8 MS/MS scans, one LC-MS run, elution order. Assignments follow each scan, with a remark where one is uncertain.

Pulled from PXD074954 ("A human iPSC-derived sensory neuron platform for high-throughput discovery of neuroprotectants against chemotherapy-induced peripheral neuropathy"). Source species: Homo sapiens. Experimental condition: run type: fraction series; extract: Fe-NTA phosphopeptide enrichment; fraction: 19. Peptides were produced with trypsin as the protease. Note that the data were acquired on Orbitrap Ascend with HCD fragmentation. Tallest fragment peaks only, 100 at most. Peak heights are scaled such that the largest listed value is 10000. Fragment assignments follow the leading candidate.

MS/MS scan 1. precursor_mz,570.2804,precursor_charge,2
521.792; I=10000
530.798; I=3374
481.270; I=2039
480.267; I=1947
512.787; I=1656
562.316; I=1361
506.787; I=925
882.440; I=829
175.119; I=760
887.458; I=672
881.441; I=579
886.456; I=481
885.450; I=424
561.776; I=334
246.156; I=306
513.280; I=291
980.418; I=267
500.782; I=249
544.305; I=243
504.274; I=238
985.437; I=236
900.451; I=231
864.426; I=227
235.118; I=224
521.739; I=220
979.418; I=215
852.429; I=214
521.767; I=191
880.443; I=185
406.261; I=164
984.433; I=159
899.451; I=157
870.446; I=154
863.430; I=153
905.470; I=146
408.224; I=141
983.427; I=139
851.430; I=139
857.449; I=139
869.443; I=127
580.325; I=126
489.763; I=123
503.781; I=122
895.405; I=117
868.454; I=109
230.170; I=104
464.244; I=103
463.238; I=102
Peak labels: 175.119 [y1 +R], 246.156 [y2 +A], 480.267 [y4 +PH], 406.261 [b1 +[TMTpro]-T], 463.238 [y4-NH3], 562.316 [b3-H3PO4], 561.776 [p-NH3++]
Proposed sequence: [TMTpro]-TSS[Phospho]PHAR
Reliability: 85%
Other possibilities: [TMTpro]-TS[Phospho]SPHAR (prob. 10%)

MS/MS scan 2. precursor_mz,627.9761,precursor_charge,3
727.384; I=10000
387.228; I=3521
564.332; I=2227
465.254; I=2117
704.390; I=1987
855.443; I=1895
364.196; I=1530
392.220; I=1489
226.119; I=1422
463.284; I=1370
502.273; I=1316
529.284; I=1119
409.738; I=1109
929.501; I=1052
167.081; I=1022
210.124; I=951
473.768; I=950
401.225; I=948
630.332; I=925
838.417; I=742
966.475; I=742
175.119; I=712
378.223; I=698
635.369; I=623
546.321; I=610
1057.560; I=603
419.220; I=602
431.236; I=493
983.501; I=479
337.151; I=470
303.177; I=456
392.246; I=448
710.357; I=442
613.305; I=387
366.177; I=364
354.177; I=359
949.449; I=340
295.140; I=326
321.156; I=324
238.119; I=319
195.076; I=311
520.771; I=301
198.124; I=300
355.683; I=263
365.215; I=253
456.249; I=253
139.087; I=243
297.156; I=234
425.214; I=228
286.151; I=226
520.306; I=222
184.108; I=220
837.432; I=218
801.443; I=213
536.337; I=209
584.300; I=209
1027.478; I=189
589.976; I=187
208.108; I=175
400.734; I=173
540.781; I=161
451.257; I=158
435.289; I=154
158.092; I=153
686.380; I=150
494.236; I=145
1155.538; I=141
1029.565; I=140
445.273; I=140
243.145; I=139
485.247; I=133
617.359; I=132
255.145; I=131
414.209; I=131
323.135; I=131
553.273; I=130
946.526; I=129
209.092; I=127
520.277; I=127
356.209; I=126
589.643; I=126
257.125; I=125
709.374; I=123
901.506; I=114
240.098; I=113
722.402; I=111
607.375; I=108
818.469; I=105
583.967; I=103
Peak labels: 175.119 [y1 +R], 303.177 [y2 +Q], 431.236 [y3 +Q], 502.273 [y4 +A], 630.332 [y5 +Q], 727.384 [y6 +P], 364.196 [y6++], 855.443 [y7 +Q], 983.501 [y8 +Q], 540.781 [y9++ +P], 392.246 [b1 +[TMTpro]-S], 463.284 [b2 +A], 564.332 [b3 +T], 635.369 [b4 +A], 1027.478 [b7 +S[Phospho]PQ], 1155.538 [b8 +Q], 158.092 [y1-NH3], 286.151 [y2-NH3], 414.209 [y3-NH3], 485.247 [y4-NH3], 613.305 [y5-NH3], 710.357 [y6-NH3], 355.683 [y6-NH3++], 838.417 [y7-NH3], 966.475 [y8-NH3], 445.273 [b2-H2O], 546.321 [b3-H2O], 617.359 [b4-H2O], 704.390 [b5-H3PO4], 801.443 [b6-H3PO4], 929.501 [b7-H3PO4], 1057.560 [b8-H3PO4], 435.289 [a2], 536.337 [a3], 607.375 [a4], 198.124 [internal PQ-CO], 226.119 [internal PQ], 257.125 [internal QQ], 297.156 [internal PQA], 354.177 [internal PQQ], 425.214 [internal QPQA], 553.273 [internal PQAQQ]
Proposed sequence: [TMTpro]-SATAS[Phospho]PQQPQAQQR
Reliability: 99%
Other possibilities: none found

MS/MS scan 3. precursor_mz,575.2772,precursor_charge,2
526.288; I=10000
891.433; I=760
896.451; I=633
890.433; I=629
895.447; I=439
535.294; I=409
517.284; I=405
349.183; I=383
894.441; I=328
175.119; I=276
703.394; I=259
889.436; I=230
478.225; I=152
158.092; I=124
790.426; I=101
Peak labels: 175.119 [y1 +R], 349.183 [y3 +SS], 478.225 [y4 +E], 158.092 [y1-NH3], 703.394 [b4-H3PO4], 790.426 [b5-H3PO4], 526.288 [p-H3PO4++]
Proposed sequence: [TMTpro]-S[Phospho]ISESSR
Reliability: 60%
Other possibilities: [TMTpro]-SIS[Phospho]ESSR (prob. 40%)

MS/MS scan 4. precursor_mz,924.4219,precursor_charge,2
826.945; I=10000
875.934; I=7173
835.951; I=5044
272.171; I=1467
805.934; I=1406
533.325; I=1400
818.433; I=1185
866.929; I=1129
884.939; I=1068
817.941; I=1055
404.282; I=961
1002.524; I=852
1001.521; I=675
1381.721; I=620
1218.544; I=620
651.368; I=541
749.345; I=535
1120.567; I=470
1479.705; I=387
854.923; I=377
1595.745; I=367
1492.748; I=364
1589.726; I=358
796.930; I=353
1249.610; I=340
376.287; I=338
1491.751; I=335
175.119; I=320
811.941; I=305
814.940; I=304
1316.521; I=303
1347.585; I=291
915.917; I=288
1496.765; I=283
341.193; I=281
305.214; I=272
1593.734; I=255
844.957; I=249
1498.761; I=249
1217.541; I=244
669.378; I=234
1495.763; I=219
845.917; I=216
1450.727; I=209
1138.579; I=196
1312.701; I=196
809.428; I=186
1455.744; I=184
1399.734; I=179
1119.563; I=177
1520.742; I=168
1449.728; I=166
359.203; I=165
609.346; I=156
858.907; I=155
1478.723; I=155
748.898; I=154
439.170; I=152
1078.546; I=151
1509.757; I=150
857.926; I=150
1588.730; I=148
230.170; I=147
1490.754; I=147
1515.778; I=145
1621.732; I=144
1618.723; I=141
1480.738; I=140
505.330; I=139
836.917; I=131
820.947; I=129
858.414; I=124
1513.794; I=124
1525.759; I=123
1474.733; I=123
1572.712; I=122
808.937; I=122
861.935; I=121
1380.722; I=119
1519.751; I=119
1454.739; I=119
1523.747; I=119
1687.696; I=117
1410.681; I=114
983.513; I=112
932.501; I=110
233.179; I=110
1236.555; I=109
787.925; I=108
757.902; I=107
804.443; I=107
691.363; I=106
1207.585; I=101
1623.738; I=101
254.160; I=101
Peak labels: 175.119 [y1 +R], 272.171 [y2 +P], 439.170 [y3 +S[Phospho]], 749.345 [y6 +PGR], 404.282 [b1 +[TMTpro]-V], 533.325 [b2 +E], 804.443 [b5 +PSS], 932.501 [b6 +Q], 254.160 [y2-H2O], 341.193 [y3-H3PO4], 651.368 [y6-H3PO4], 1217.541 [y11-H3PO4], 1001.521 [b7-H3PO4], 1236.555 [b9-NH3], 376.287 [a1], 505.330 [a2], 305.214 [whole tag], 1002.524 [b7-H3PO4 iso1]
Proposed sequence: [TMTpro]-VEPSSQS[Phospho]PGRS[Phospho]PR
Reliability: 99%
Other possibilities: none found

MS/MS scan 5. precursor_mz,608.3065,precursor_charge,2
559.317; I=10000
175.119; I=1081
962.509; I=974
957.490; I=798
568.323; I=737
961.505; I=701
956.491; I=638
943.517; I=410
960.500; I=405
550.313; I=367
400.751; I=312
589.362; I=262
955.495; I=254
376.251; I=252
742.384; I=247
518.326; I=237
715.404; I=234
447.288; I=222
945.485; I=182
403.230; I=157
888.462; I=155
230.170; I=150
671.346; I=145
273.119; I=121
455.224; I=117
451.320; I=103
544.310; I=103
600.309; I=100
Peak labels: 175.119 [y1 +R], 403.230 [y3 +LD], 376.251 [b1 +[TMTpro]-A], 447.288 [b2 +A], 518.326 [b3 +A], 589.362 [b4 +A], 273.119 [y2-NH3], 600.309 [y6-H3PO4], 671.346 [y7-H3PO4], 742.384 [y8-H3PO4], 715.404 [b6-H3PO4], 943.517 [b8-H3PO4], 559.317 [p-H3PO4++]
Proposed sequence: [TMTpro]-AAAAGS[Phospho]LDR
Reliability: 99%
Other possibilities: none found

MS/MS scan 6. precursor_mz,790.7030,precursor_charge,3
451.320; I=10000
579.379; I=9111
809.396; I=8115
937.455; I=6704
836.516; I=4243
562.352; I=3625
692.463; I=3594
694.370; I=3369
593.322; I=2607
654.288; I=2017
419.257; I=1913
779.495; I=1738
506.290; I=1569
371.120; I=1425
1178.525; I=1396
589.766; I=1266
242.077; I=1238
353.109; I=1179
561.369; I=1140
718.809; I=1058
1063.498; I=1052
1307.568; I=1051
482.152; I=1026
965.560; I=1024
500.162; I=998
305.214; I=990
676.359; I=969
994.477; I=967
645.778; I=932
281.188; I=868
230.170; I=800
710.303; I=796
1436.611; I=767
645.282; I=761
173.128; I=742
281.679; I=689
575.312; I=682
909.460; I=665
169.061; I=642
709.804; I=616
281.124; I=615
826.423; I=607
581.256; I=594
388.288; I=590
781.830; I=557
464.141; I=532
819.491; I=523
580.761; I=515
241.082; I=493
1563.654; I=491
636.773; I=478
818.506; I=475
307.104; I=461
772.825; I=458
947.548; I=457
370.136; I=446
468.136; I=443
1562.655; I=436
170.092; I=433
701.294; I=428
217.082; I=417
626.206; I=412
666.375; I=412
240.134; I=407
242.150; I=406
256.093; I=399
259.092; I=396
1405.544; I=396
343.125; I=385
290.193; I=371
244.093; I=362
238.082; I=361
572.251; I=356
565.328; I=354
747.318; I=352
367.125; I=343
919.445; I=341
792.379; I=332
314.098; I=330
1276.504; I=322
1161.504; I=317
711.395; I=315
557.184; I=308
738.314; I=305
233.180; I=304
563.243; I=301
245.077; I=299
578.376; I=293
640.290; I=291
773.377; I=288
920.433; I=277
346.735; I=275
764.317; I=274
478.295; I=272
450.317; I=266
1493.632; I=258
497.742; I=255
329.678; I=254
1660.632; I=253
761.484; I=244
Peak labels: 451.320 [y1 +K[TMTpro]], 579.379 [y2 +Q], 290.193 [y2++], 692.463 [y3 +L], 346.735 [y3++], 779.495 [y4 +S], 836.516 [y5 +G], 965.560 [y6 +E], 419.257 [b1 +[TMTpro]-N], 506.290 [b2 +S], 593.322 [b3 +S], 694.370 [b4 +T], 809.396 [b5 +D], 937.455 [b6 +Q], 994.477 [b7 +G], 1276.504 [b9 +S[Phospho]D], 1405.544 [b10 +E], 561.369 [y2-H2O], 562.352 [y2-NH3], 281.679 [y2-NH3++], 761.484 [y4-H2O], 818.506 [y5-H2O], 819.491 [y5-NH3], 947.548 [y6-H2O], 575.312 [b3-H2O], 676.359 [b4-H2O], 919.445 [b6-H2O], 920.433 [b6-NH3], 1063.498 [b8-H3PO4], 1178.525 [b9-H3PO4], 1307.568 [b10-H3PO4], 1436.611 [b11-H3PO4], 1493.632 [b12-H3PO4], 1660.632 [b13-H2O], 478.295 [a2], 565.328 [a3], 666.375 [a4], 909.460 [a6], 217.082 [internal TD], 241.082 [internal EE-H2O], 242.150 [internal LQ], 244.093 [internal DQ], 245.077 [internal DE], 259.092 [internal EE], 305.214 [whole tag]
Proposed sequence: [TMTpro]-NSSTDQGS[Phospho]DEEGSLQK[TMTpro]
Reliability: 99%
Other possibilities: none found

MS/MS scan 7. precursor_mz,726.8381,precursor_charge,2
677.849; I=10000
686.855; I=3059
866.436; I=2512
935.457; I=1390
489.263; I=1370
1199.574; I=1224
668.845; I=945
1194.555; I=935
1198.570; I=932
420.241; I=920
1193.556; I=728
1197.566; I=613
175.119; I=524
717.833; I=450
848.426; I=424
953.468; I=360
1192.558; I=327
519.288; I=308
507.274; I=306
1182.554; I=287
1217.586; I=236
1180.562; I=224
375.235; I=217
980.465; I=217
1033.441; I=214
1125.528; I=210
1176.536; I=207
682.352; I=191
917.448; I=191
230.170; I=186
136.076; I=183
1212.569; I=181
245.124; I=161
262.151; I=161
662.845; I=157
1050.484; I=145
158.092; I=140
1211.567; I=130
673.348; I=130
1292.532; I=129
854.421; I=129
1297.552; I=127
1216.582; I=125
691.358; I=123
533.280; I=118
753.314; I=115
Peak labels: 175.119 [y1 +R], 262.151 [y2 +S], 375.235 [y3 +L], 519.288 [y5 +GS], 682.352 [y6 +Y], 866.436 [y8 +PS], 1033.441 [y9 +S[Phospho]], 420.241 [b1 +[TMTpro]-D], 158.092 [y1-NH3], 245.124 [y2-NH3], 848.426 [y8-H2O], 935.457 [y9-H3PO4], 489.263 [b2-H3PO4], 673.348 [b4-H3PO4], 753.314 [b4-H2O], 980.465 [b7-H3PO4], 677.849 [p-H3PO4++], 717.833 [p-H2O++], 136.076 [imm Y]
Proposed sequence: [TMTpro]-DS[Phospho]PSYGSLSR
Reliability: 95%
Other possibilities: none found

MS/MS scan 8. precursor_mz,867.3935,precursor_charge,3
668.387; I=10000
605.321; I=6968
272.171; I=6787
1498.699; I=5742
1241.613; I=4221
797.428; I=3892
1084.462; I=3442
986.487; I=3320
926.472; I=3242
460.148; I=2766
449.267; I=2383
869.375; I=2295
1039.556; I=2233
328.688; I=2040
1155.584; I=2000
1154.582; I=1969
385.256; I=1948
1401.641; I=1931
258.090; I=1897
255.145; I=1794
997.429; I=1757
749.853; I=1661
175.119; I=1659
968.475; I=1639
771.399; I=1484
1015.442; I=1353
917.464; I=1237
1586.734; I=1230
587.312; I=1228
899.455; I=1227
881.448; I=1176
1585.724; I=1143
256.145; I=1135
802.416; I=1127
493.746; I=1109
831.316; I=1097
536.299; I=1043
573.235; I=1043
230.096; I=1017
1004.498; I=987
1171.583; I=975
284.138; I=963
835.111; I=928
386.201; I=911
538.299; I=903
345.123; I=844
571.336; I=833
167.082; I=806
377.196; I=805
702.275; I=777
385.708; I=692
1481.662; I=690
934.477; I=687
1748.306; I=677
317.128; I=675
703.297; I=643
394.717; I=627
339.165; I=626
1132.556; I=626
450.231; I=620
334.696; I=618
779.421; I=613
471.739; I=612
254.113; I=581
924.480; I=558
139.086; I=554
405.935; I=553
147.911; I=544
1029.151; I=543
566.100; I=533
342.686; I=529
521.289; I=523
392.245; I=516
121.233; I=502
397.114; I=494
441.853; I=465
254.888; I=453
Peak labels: 175.119 [y1 +R], 272.171 [y2 +P], 385.256 [y3 +L], 571.336 [y4 +W], 668.387 [y5 +P], 334.696 [y5++], 797.428 [y6 +E], 926.472 [y7 +E], 1039.556 [y8 +L], 1154.582 [y9 +D], 1241.613 [y10 +S], 1401.641 [y11 +C[Carbamidomethyl]], 1498.699 [y12 +P], 749.853 [y12++], 1585.724 [y13 +S], 392.245 [b1 +[TMTpro]-S], 449.267 [b2 +G], 536.299 [b3 +S], 703.297 [b4 +S[Phospho]], 1015.442 [b7 +PSQ], 255.145 [y2-NH3], 779.421 [y6-H2O], 1481.662 [y12-NH3], 605.321 [b4-H3PO4], 869.375 [b6-H2O], 917.464 [b7-H3PO4], 997.429 [b7-H2O], 1004.498 [b8-H3PO4], 1084.462 [b8-H2O], 230.096 [internal PC[Carbamidomethyl]-CO], 256.145 [internal PW-CO], 258.090 [internal PC[Carbamidomethyl]], 284.138 [internal PW], 345.123 [internal SPC[Carbamidomethyl]], 460.148 [internal PC[Carbamidomethyl]SD], 573.235 [internal PC[Carbamidomethyl]SDL], 702.275 [internal PC[Carbamidomethyl]SDLE], 1155.584 [y9 iso1], 1586.734 [y13 iso1]
Proposed sequence: [TMTpro]-SGSS[Phospho]PSQSPC[Carbamidomethyl]SDLEEPWLPR
Reliability: 98%
Other possibilities: none found